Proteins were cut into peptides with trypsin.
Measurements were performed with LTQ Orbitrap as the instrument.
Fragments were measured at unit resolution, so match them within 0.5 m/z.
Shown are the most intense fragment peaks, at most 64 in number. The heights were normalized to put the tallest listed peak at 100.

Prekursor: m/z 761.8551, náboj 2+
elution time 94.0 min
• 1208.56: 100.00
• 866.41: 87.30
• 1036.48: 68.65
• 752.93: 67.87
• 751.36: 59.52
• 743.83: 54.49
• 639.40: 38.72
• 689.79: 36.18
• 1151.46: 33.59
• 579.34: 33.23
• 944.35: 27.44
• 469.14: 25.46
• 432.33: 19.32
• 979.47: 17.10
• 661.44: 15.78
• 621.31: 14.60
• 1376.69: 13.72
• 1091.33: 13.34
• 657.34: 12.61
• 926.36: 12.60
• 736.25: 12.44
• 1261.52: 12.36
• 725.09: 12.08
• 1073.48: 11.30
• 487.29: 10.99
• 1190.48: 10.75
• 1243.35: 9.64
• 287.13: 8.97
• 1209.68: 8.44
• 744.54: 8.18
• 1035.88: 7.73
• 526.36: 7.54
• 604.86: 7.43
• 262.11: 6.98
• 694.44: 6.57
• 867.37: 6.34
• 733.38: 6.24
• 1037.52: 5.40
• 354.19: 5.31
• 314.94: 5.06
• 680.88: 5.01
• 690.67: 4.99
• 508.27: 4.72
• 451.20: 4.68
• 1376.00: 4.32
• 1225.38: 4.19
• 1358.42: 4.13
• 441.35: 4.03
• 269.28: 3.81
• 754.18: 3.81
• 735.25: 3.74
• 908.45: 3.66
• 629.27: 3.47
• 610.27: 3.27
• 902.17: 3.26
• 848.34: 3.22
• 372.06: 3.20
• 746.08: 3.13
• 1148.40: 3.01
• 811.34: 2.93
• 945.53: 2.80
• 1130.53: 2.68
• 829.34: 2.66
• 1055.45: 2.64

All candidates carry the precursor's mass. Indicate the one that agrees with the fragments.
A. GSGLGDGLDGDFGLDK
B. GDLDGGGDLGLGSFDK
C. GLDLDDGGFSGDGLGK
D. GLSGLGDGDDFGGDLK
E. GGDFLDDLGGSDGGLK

A

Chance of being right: 99%
Peak labels: {"y2": 262.11, "a4": 287.13, "b5-H2O": 354.19, "b5": 372.06, "y4": 432.33, "b6-H2O": 469.14, "b6": 487.29, "b7-H2O": 526.36, "y5": 579.34, "y12 2+": 604.86, "a8": 629.27, "b8-H2O": 639.40, "b8": 657.34, "y13 2+": 661.44, "y14-H2O 2+": 680.88, "y14 2+": 689.79, "y6": 694.44, "y7": 751.36, "prec-H2O 2+": 752.93, "b10-H2O": 811.34, "b10": 829.34, "y8-H2O": 848.34, "y8": 866.41, "y8 isotope": 867.37, "b11-H2O": 926.36, "b11": 944.35, "b11 isotope": 945.53, "y9": 979.47, "y10": 1036.48, "y10 isotope": 1037.52, "b12-H2O": 1073.48, "b12": 1091.33, "b13-H2O": 1130.53, "b13": 1148.40, "y11": 1151.46, "y12-H2O": 1190.48, "y12": 1208.56, "y12 isotope": 1209.68, "b14": 1261.52, "b15": 1376.69}